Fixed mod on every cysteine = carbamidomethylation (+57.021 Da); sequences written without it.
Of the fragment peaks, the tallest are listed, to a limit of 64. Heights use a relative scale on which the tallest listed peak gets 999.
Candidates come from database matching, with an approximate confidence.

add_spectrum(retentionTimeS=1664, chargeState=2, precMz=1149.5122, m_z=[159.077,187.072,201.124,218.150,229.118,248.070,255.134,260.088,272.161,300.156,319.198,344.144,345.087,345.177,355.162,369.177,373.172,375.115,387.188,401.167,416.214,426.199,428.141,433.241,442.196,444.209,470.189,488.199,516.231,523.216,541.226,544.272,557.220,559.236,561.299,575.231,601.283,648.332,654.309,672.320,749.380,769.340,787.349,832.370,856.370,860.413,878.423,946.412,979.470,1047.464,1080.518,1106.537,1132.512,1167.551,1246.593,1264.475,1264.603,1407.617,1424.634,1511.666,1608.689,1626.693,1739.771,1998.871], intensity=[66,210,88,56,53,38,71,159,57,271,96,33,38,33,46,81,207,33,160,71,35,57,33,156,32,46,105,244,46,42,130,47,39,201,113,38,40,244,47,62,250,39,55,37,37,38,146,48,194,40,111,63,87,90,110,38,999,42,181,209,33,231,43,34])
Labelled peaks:
mz,ion
218.15,y2 +AK
319.20,y3 +T
433.24,y4 +N
561.30,y5 +Q
648.33,y6 +S
749.38,y7 +T
878.42,y8 +E
979.47,y9 +T
1080.52,y10 +T
1167.55,y11 +S
1264.60,y12 +P
1424.63,y13 +C
1511.67,y14 +S
1626.69,y15 +D
1739.77,y16 +L
1998.87,y19 +SGD
187.07,b2 +DA
300.16,b3 +L
387.19,b4 +S
444.21,b5 +G
559.24,b6 +D
672.32,b7 +L
787.35,b8 +D
201.12,y2-NH3
416.21,y4-NH3
544.27,y5-NH3
860.41,y8-H2O
1246.59,y12-H2O
1407.62,y13-NH3
1608.69,y15-H2O
1047.46,y20-H2O²⁺
369.18,b4-H2O
426.20,b5-H2O
541.23,b6-H2O
654.31,b7-H2O
769.34,b8-H2O
856.37,b9-H2O
159.08,a2
272.16,a3
229.12,int DL
248.07,int SC
260.09,int SGD
344.14,int DLD
373.17,int LSGD
401.17,int GDLD
516.23,int PSTTE
Putative peptide: DALSGDLDSCPSTTETSQNTAK - 0.90
Mods: only the fixed ones
Share of listed intensity explained: 84%
Backbone bonds with an ion: 19 of 21
Protein: Calpastatin (CAST, P20810)
Position in protein: 652-673
Species: Homo sapiens
Measured neutral mass: 2297.010 Da
Order not shown by the fragments: D1-A2, A21-K22

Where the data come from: Biological source: Homo sapiens. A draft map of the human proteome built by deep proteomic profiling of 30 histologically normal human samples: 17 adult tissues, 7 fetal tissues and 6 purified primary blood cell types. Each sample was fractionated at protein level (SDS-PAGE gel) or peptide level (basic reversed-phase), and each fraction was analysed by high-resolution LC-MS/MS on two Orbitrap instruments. Sample details: clinical group: histologically normal; time: adult; material: monocytes; extract: basic reversed-phase peptide fractionation; method: basic reversed-phase fractionation, LTQ Orbitrap Elite; fraction: 10. Note that fragmentation was by HCD.